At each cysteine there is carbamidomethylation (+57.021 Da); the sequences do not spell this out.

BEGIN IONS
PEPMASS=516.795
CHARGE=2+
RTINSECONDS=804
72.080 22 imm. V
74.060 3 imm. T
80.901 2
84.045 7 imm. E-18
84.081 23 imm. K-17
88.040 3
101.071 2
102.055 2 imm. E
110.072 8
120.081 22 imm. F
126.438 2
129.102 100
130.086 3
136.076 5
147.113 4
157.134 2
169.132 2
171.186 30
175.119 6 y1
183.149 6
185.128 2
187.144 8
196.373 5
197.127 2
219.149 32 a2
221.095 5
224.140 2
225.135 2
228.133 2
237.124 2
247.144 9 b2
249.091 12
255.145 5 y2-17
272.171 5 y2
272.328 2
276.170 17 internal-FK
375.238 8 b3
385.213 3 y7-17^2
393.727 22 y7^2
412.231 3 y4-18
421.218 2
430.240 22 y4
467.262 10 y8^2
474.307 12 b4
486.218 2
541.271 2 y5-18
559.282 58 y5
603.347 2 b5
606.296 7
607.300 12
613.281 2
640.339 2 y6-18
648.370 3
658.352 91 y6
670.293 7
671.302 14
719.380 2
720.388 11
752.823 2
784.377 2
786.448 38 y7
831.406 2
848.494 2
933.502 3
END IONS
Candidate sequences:
  VFKVEGTPR [99%]
PTMs: none
Formula: C47H77N13O13
Calculated monoisotopic mass: 1031.5764 Da
Intensity explained: 60%
Backbone bonds with an ion: 7 of 8
Source protein: Elongation factor 3 (SMACR_03040, A0A8S8ZNZ7)
Species: Sordaria macrospora
Residues the ladder does not order: G6-T7

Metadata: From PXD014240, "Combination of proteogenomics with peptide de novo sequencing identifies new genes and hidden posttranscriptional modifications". The origin of the sample is Sordaria macrospora. The sample: strain: R19027 (wild type); genotype: wild type; genome: PRJNA391581; material: mycelium; time: 7 days; medium: BMM liquid medium; method: trypsin digestion, pH 8. The enzyme used for digestion was trypsin.